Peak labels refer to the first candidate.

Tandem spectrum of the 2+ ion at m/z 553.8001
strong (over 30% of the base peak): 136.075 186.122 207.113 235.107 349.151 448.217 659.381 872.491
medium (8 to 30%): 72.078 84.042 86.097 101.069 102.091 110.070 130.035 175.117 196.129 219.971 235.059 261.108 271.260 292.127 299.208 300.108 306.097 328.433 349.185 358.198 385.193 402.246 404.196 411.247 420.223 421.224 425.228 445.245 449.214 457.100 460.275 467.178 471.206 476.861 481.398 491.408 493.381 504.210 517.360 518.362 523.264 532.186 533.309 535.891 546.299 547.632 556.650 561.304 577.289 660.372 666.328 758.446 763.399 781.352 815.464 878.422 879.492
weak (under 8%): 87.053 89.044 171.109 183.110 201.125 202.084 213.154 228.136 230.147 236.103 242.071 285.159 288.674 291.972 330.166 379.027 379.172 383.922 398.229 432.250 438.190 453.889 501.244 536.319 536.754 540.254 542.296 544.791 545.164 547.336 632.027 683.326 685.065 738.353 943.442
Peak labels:
72.08: imm(V)
86.10: imm(L/I)
136.08: imm(Y)
175.12: y1
207.11: a2
228.14: internal GAV
235.11: b2
292.13: b3
349.15: b4
402.25: y4
420.22: a5
448.22: b5
533.31: a6
544.79: parent-H2O^2
546.30: y6
561.30: b6
659.38: y7
758.45: y8
815.46: y9
872.49: y10
Interpretation: AYGGVLSGGAVR (99%)
PTMs: none | Formula: C48H79N15O15 | Calculated mass: 1105.5880 Da | Mass error: -2.1 ppm | Cleavages seen: 7 of 11 | Observed mass: 1105.586 Da | Order not fixed by the main ion series: A1-Y2, S7-G8, G9-V11

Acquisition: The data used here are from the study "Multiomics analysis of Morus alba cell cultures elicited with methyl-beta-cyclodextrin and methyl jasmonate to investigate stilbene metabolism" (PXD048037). Biological source: Morus alba. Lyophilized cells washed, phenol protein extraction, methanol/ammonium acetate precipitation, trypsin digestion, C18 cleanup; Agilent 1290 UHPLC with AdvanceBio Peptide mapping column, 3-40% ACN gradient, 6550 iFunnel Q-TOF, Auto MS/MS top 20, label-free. Recorded for this sample: material: suspension culture cells; extract: total protein, phenol extraction, tryptic digest; time: 72 h. Protease for the digest: trypsin. Data were collected with CID fragmentation on 6550 iFunnel Q-TOF LC/MS.